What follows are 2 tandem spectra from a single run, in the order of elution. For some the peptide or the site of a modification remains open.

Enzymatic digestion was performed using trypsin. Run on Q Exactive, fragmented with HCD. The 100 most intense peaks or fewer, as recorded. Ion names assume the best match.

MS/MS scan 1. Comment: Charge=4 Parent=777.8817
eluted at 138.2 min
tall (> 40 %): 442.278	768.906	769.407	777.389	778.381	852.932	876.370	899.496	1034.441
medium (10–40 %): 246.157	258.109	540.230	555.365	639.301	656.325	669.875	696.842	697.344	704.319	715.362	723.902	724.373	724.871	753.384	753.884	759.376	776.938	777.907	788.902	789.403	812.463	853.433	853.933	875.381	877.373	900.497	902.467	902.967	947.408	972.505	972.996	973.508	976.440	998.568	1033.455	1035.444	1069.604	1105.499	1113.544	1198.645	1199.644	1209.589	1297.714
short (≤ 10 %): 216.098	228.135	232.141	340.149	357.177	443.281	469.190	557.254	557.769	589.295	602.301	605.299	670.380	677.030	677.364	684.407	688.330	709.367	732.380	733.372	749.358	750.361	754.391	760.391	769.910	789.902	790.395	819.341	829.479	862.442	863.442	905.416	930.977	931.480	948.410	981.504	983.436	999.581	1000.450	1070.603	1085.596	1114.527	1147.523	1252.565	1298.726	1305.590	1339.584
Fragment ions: y2 +GR = 232.141, y5 +EEV = 589.295, y6 +D = 704.319, y7 +N[Deamidated] = 819.341, y8 +G = 876.370, y9 +A = 947.408, y10 +S = 1034.441, y11 +I = 1147.523, y13 +GT = 1305.590, b13^2+ = 696.842, b14^2+ +I = 753.384, b15^2+ +A = 788.902, b16^2+ +Q = 852.932, b17^2+ +V = 902.467, b18^2+ +G = 930.977, b19^2+ +T = 981.504, b13-NH3^2+ = 688.330, b19-H2O^2+ = 972.505, int SAG = 216.098, b13^2+ iso1 = 697.344, b14^2+ iso1 = 753.884, b14^2+ iso2 = 754.391, b15^2+ iso1 = 789.403, b15^2+ iso2 = 789.902, b16^2+ iso1 = 853.433, b16^2+ iso2 = 853.933, y8 iso1 = 877.373, b17^2+ iso1 = 902.967, b18^2+ iso1 = 931.480, y9 iso1 = 948.410, y10 iso1 = 1035.444
ID: IEEHAKPISDSNAIAQVGTISAGN[Deamidated]DEEVGR (confidence 98%)

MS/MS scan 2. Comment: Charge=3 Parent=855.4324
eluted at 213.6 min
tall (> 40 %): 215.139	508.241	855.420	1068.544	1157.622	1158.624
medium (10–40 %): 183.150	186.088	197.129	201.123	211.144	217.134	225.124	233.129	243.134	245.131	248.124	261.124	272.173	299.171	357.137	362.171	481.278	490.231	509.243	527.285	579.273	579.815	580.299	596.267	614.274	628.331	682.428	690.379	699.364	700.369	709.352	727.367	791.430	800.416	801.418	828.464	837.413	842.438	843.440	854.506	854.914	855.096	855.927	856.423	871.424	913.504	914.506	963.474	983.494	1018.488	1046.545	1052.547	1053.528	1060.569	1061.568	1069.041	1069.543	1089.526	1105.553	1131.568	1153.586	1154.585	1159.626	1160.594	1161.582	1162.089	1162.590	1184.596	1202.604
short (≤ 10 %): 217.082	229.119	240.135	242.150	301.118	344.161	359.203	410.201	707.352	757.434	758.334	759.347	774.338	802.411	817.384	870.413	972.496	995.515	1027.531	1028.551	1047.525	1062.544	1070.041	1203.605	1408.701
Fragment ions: y7 = 690.379, y8 +T = 791.430, y10 +GF = 995.515, y11 +G = 1052.547, y12 +T = 1153.586, y18^2+ = 963.474, y20^2+ +PI = 1068.544, y22^2+ +GQ[Deamidated] = 1161.582, b2 +EL = 243.134, b2-H2O = 225.124, b5-H2O = 508.241, a2 = 215.139, int PIIMHD = 707.352, b5-H2O iso1 = 509.243, y20^2+ iso1 = 1069.041, y20^2+ iso2 = 1069.543, y20^2+ iso3 = 1070.041, y12 iso1 = 1154.585, y22^2+ iso1 = 1162.089, y22^2+ iso2 = 1162.590
ID: ELGQ[Deamidated]PIIMHDYITGGFTANTGLSK (confidence 75%) or ELGQPIIMHDYITGGFTANTGLSK selected as M+1 (confidence 10%)
The extra dalton could be deamidation or an isotope peak.